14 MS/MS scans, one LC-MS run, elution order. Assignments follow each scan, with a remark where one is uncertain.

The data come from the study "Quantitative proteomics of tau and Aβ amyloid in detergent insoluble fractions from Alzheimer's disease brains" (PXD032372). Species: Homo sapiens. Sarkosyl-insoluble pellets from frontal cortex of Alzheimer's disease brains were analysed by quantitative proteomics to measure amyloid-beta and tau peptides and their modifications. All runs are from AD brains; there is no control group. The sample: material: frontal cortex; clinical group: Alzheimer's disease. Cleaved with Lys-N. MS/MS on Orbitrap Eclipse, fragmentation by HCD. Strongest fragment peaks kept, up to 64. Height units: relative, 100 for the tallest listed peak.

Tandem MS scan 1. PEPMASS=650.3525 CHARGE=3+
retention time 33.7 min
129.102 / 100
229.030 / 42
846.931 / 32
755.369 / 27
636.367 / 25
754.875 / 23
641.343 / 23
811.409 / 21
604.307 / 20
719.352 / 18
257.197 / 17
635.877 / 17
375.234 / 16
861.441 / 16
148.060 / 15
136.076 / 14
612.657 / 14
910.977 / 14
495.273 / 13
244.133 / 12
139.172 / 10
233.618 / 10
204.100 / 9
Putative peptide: KKALAAAGYDVEKNN[+0.9840]SRI
Certainty: 85%
Other candidates: KKALAAAGYDVEKN[+0.9840]NSRI, 15%
Localization is not certain.
Elemental formula: C84H141N25O28; Bonds covered: 9 of 17; Residues whose order the peaks leave open: A6-D10, E12-K13, N14-N15, S16-I18
Fragment assignments (first sequence): 375.234 y3; 604.307 y5; 861.441 y7; 719.352 y13(2+); 754.875 y14(2+); 811.409 y15(2+); 846.931 y16(2+); 910.977 y17(2+); 257.197 b2; 129.102 b2(2+); 495.273 b10(2+); 136.076 imm Y

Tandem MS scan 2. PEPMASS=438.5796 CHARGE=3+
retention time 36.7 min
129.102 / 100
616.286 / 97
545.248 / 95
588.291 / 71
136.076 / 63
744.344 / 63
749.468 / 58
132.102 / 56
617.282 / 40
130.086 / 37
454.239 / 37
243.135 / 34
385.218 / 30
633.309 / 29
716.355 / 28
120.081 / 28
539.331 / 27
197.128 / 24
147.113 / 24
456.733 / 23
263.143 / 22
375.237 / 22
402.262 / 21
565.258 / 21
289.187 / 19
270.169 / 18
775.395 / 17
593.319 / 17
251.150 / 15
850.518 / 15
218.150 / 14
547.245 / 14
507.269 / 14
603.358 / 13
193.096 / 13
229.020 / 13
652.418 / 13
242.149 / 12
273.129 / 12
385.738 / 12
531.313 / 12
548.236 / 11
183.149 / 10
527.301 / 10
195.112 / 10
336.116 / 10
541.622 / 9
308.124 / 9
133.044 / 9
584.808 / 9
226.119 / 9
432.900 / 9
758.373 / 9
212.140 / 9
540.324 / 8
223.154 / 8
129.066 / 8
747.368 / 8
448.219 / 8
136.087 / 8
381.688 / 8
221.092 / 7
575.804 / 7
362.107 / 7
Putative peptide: KN[+0.9840]GYTPLHIAAK
Certainty: 90%
Elemental formula: C60H96N16O17; Bonds covered: 9 of 11; Residues whose order the peaks leave open: N2-Y4
Fragment assignments: 147.113 y1; 218.150 y2; 289.187 y3; 539.331 y5; 270.169 y5(2+); 652.418 y6; 749.468 y7; 375.237 y7(2+); 850.518 y8; 593.319 y11(2+); 565.258 b5; 775.395 b7; 456.733 b8(2+); 129.102 y1-18; 130.086 y1-17; 584.808 y11-17(2+); 226.119 b2-18; 547.245 b5-18; 548.236 b5-17; 758.373 b7-17; 448.219 b8-17(2+); 575.804 b11-17(2+); 432.900 prec-17(3+); 603.358 int. PLHIAA; 136.076 imm Y

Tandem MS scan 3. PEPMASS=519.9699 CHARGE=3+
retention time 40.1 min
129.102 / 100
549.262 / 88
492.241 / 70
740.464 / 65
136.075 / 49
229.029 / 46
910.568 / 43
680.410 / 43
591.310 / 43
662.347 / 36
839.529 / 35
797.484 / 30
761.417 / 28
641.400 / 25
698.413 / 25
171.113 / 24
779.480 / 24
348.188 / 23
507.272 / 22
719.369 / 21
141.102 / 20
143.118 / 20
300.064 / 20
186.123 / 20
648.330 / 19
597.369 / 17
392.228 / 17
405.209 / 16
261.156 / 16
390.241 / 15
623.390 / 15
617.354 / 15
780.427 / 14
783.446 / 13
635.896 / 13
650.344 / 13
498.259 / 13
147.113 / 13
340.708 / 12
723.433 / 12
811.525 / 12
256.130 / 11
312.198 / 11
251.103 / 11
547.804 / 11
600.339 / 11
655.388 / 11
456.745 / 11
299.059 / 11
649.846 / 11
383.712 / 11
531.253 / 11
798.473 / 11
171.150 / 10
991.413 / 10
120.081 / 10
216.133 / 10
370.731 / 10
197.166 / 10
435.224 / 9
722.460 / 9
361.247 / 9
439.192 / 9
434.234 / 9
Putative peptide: KVLQATVVAVGSGSK[+57.0215]G
Certainty: 70%
Fragment assignments: 261.156 y2; 348.188 y3; 405.209 y4; 492.241 y5; 549.262 y6; 648.330 y7; 719.369 y8; 641.400 b6; 740.464 b7; 839.529 b8; 910.568 b9; 531.253 y6-18; 623.390 b6-18; 312.198 b6-18(2+); 722.460 b7-18; 723.433 b7-17

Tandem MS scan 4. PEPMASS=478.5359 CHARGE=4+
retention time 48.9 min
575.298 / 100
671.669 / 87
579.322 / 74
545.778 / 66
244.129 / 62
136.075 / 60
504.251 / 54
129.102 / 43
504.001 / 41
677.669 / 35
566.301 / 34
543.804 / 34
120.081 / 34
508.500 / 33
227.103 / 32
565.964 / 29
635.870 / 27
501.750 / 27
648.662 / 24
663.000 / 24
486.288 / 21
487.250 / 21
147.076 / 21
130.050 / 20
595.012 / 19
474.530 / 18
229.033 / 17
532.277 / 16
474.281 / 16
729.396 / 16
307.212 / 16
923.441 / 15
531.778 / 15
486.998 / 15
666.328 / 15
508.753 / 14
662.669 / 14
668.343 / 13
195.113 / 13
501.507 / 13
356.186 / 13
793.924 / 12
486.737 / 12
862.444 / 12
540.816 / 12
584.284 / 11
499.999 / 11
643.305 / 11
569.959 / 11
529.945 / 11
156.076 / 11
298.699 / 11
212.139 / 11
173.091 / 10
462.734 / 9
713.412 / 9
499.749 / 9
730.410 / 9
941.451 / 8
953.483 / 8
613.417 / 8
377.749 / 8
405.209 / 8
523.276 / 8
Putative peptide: KGR[+28.0313]SALLADIQQGTRLR
Certainty: 35%
Fragment assignments: 486.288 y8(2+); 543.804 y9(2+); 579.322 y10(2+); 635.870 y11(2+); 595.012 y16(3+); 377.749 b7(2+); 713.412 y6-17; 474.281 prec-17(4+); 474.530 prec-17(4+) 13C

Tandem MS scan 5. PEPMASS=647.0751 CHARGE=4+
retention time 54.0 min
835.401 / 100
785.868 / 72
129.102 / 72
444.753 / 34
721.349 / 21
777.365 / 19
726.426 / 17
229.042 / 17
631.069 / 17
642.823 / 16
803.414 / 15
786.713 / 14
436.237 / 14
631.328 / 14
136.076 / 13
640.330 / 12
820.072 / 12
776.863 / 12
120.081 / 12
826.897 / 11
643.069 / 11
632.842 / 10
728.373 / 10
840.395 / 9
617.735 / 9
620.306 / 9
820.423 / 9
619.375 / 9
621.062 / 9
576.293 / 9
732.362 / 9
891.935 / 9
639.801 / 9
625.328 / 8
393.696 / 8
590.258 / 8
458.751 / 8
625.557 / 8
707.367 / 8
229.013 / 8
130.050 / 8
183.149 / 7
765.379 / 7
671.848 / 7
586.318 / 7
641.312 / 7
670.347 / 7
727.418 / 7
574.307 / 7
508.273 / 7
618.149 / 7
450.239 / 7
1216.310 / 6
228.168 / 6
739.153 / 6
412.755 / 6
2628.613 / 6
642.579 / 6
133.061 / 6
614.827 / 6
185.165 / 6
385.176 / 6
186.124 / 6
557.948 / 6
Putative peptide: KVKEGM[+15.9949]NIVEAMERFGSRN[+0.9840]GKTS
Certainty: 75%
Fragment assignments: 620.306 y11(2+); 721.349 y13(2+); 785.868 y14(2+); 835.401 y15(2+); 891.935 y16(2+); 786.713 y21(3+); 228.168 b2; 803.414 b7; 458.751 b8(2+); 732.362 y7-18; 776.863 y14-18(2+); 777.365 y14-17(2+); 826.897 y15-17(2+); 393.696 b7-17(2+); 450.239 b8-17(2+); 642.579 prec-18(4+); 642.823 prec-17(4+); 186.124 int. GK; 120.081 imm F; 643.069 prec-17(4+) 13C

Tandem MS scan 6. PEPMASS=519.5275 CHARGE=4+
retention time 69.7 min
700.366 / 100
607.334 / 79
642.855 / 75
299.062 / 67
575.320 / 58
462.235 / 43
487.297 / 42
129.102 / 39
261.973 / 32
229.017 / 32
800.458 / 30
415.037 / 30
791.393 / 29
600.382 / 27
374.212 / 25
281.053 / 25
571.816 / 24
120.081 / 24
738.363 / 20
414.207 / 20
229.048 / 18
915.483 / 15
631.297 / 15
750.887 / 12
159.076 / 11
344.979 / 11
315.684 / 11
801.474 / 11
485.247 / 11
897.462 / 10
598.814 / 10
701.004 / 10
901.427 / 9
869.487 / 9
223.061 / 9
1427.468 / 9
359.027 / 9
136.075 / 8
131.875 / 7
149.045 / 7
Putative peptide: KFADLTDAAARN[+0.9840]AELLRQA
Certainty: 98%
Elemental formula: C89H147N27O30; Bonds covered: 11 of 18; Residues whose order the peaks leave open: K1-D4, A10-R11, A13-E14, R17-A19
Fragment assignments: 374.212 y3; 487.297 y4; 600.382 y5; 800.458 y7; 915.483 y8; 571.816 y10(2+); 607.334 y11(2+); 642.855 y12(2+); 700.366 y13(2+); 750.887 y14(2+); 462.235 b4; 575.320 b5; 791.393 b7; 738.363 b14(2+); 598.814 y11-17(2+); 414.207 int. AARN[+0.9840]; 120.081 imm F

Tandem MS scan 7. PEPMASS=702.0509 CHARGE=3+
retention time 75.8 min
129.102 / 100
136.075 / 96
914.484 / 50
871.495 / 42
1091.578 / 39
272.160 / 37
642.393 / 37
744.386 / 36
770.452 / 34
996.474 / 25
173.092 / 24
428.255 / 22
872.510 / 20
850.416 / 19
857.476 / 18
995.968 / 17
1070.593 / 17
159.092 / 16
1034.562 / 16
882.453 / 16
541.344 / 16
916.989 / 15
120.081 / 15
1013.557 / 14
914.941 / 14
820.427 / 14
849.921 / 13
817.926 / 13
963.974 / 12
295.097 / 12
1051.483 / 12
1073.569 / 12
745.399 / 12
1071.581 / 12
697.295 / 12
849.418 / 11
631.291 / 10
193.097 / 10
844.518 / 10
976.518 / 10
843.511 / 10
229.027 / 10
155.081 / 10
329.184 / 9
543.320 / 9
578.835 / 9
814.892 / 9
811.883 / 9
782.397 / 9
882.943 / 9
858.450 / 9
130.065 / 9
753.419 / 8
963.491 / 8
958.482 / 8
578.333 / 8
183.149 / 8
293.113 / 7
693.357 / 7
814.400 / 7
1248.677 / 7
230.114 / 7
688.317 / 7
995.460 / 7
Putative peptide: KVNN[+0.9840]SSLIGVGYTQTLRPGV
Certainty: 50%
Other candidates: KVN[+0.9840]NSSLIGVGYTQTLRPGV, 45%
Localization is not certain.
Fragment assignments (first sequence): 272.160 y3; 428.255 y4; 541.344 y5; 642.393 y6; 770.452 y7; 871.495 y8; 1034.562 y9; 1091.578 y10; 744.386 b7; 857.476 b8; 914.484 b9; 1013.557 b10; 1070.593 b11; 782.397 b15(2+); 916.989 b17(2+); 753.419 y7-17; 1073.569 y10-18; 155.081 int. PG; 230.114 int. TQ; 136.075 imm Y

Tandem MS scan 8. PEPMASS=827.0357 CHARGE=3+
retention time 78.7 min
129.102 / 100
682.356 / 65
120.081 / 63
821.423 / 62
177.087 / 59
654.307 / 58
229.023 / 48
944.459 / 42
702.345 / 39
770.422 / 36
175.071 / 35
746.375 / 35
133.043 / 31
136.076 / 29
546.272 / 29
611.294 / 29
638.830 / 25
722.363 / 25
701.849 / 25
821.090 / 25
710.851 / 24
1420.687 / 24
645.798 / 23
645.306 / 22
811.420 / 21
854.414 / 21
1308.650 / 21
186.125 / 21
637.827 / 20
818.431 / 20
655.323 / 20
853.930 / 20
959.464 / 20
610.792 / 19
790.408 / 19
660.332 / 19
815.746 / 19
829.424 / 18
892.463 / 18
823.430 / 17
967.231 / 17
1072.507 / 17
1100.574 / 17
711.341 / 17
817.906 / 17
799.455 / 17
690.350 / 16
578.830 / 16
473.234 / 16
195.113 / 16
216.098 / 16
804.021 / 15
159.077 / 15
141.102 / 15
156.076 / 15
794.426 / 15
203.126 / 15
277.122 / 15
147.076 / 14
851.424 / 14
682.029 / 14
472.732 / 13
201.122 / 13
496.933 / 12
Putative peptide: [+57.0215]-KIKSGEEDFESLASQFSDC[+57.0215]SSA
Certainty: 10%
Other candidates: KIK[+57.0215]SGEEDFESLASQFSDC[+57.0215]SSA, 5%; KIKSGEED[+57.0215]FESLASQFSDC[+57.0215]SSA, 5%; KIKSGEE[+57.0215]DFESLASQFSDC[+57.0215]SSA, 5%
Localization is not certain.
Fragment assignments (first sequence): 177.087 y2; 186.125 b1; 944.459 b8; 472.732 b8(2+); 546.272 b9(2+); 610.792 b10(2+); 654.307 b11(2+); 1420.687 b12; 710.851 b12(2+); 746.375 b13(2+); 853.930 b15(2+); 159.077 y2-18; 141.102 b2-18(2+); 811.420 b7-18; 645.306 b11-18(2+); 645.798 b11-17(2+); 701.849 b12-18(2+); 702.345 b12-17(2+); 120.081 imm F; 133.043 imm C(cam); 473.234 b8(2+) 13C

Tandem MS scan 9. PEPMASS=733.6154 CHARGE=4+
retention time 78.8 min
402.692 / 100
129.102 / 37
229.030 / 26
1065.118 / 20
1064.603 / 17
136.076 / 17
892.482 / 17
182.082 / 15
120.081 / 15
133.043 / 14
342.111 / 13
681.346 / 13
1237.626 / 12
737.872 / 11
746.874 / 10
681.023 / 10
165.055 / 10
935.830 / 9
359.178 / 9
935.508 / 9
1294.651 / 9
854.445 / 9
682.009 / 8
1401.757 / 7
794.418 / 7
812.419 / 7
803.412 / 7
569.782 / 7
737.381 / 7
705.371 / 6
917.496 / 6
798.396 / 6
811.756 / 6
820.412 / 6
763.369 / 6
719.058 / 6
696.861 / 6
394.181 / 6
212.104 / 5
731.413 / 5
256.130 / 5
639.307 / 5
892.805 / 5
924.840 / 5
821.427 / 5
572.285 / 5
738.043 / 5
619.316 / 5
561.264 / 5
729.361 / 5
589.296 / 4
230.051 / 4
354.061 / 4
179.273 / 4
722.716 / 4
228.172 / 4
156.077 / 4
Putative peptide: KVKGYEN[+0.9840]GNFVGPTIISNVKPNMTC[+57.0215]Y
Certainty: 80%
Other candidates: KVKGYENGN[+0.9840]FVGPTIISNVKPNMTC[+57.0215]Y, 5%
Localization is not certain.
Fragment assignments (first sequence): 182.082 y1; 342.111 y2; 228.172 b2; 820.412 b7; 569.782 b10(2+); 1237.626 b11; 619.316 b11(2+); 1294.651 b12; 746.874 b14(2+); 803.412 b15(2+); 561.264 b10-17(2+); 639.307 b12-17(2+); 737.872 b14-18(2+); 794.418 b15-18(2+); 729.361 prec-17(4+); 256.130 int. GPT; 120.081 imm F; 133.043 imm C(cam); 136.076 imm Y

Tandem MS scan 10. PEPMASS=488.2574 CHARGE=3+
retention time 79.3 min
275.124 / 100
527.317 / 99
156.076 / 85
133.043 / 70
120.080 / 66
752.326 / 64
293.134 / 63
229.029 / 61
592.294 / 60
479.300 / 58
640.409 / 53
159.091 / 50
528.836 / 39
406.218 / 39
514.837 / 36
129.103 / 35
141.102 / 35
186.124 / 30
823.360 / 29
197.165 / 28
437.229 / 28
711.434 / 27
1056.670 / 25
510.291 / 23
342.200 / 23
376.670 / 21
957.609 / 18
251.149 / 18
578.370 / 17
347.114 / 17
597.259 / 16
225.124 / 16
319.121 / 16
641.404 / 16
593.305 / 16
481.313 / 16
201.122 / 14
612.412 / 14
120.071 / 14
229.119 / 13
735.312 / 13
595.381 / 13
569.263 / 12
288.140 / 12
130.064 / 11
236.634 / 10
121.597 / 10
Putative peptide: [+57.0215]-KLLDIAC[+57.0215]WIHH
Certainty: 40%
Other candidates: KLLD[+57.0215]IAC[+57.0215]WIHH, 25%; K[+57.0215]LLDIAC[+57.0215]WIHH, 10%
Localization is not certain.
Fragment assignments (first sequence): 156.076 y1; 293.134 y2; 406.218 y3; 592.294 y4; 752.326 y5; 376.670 y5(2+); 823.360 y6; 186.124 b1; 527.317 b4; 640.409 b5; 711.434 b6; 275.124 y2-18; 141.102 b2-18(2+); 510.291 b4-17; 201.122 int. LD-28; 229.119 int. LD; 251.149 int. IH; 319.121 int. C[+57.0215]W-28; 342.200 int. LLD; 347.114 int. C[+57.0215]W; 437.229 int. WIH; 597.259 int. C[+57.0215]WIH; 133.043 imm C(cam); 159.091 imm W

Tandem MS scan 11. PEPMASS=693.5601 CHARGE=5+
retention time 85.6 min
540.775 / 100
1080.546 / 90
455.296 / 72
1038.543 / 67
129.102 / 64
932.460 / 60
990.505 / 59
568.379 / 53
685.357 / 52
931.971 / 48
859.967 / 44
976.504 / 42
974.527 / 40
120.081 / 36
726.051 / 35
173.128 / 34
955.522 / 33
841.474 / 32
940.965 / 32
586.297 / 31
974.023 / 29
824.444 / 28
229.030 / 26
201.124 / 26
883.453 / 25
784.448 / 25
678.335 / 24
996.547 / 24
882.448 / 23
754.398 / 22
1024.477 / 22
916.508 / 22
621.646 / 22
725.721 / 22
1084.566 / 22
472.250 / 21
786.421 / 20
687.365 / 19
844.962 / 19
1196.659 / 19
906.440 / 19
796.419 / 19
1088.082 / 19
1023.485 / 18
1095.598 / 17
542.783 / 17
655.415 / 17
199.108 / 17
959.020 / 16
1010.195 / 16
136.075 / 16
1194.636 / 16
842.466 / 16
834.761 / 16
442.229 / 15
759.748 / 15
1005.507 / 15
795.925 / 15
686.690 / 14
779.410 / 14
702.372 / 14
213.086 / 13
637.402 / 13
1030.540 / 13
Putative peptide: no reliable match

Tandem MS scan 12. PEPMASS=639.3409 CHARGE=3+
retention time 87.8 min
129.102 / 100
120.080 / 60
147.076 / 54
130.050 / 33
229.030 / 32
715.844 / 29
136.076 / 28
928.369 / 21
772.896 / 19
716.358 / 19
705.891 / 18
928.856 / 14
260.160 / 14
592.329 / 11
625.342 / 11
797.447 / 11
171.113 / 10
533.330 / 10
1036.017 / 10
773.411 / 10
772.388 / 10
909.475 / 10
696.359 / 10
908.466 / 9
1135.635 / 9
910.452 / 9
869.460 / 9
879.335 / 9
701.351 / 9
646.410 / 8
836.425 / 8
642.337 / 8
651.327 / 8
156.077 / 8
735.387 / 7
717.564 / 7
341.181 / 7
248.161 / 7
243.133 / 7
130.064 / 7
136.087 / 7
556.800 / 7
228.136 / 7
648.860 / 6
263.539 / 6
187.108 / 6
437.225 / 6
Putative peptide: KKDPQGN[+0.9840]GTVAGFELLLQ
Certainty: 85%
Other candidates: KKDPQ[+0.9840]GNGTVAGFELLLQ, 5%
Localization is not certain.
Elemental formula: C85H138N22O28; Bonds covered: 6 of 17; Residues whose order the peaks leave open: D3-F13
Fragment assignments (first sequence): 147.076 y1; 260.160 y2; 129.102 b2(2+); 651.327 b13(2+); 715.844 b14(2+); 772.388 b15(2+); 130.050 y1-17; 243.133 y2-17; 171.113 int. VA; 228.136 int. VAG; 341.181 int. KDP; 120.080 imm F

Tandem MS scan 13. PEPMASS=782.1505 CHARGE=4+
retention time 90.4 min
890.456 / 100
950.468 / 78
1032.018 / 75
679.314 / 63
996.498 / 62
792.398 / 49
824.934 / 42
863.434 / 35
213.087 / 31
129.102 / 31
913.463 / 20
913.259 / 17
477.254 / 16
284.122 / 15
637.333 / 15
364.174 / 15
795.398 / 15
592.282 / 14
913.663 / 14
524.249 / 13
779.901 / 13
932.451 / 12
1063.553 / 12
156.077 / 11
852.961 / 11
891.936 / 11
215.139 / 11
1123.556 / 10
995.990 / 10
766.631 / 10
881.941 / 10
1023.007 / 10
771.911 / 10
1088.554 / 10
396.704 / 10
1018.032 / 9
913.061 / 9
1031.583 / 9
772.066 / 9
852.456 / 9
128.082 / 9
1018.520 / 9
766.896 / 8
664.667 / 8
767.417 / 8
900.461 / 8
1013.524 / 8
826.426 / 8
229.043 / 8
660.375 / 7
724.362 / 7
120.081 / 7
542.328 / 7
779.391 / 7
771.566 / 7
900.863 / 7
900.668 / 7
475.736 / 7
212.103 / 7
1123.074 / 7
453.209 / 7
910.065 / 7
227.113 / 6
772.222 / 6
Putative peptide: KKVADALTNAVAHVDDMPN[+0.9840]ALSALSDLHAH
Certainty: 80%
Other candidates: KKVADALTNAVAHVDDMPNALSALSDLHAH with an M+1 precursor, 15%
Either deamidation, or the instrument picked a heavier isotope.
Fragment assignments (first sequence): 156.077 y1; 227.113 y2; 364.174 y3; 477.254 y4; 592.282 y5; 679.314 y6; 792.398 y7; 396.704 y7(2+); 863.434 y8; 950.468 y9; 475.736 y9(2+); 1063.553 y10; 129.102 b2(2+); 542.328 b5; 660.375 b13(2+); 767.417 b15(2+); 824.934 b16(2+); 890.456 b17(2+); 996.498 b19(2+); 664.667 b19(3+); 1032.018 b20(2+); 1088.554 b21(2+); 932.451 y9-18; 881.941 b17-17(2+); 1023.007 b20-18(2+); 1123.074 b22-18(2+); 1123.556 b22-17(2+); 213.087 int. PN[+0.9840]; 215.139 int. LT; 284.122 int. PN[+0.9840]A; 453.209 int. SDLH

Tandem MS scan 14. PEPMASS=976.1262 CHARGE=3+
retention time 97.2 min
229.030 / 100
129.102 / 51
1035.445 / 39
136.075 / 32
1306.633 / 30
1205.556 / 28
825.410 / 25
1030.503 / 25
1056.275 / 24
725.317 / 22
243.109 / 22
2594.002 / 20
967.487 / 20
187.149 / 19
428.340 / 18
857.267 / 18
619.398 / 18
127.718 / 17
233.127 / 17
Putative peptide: KELDPTNMTYITNQAAVYFEKGDYN with an M+1 precursor
Certainty: 90%
Elemental formula: C130H193N31O44S; Bonds covered: 6 of 24; Residues whose order the peaks leave open: K1-T9, Y10-I11, T12-Q14, A16-V17, Y18-F19, E20-N25
Fragment assignments: 725.317 y6; 1035.445 y8; 1205.556 y10; 1030.503 b9; 1306.633 b11; 825.410 b14(2+); 136.075 imm Y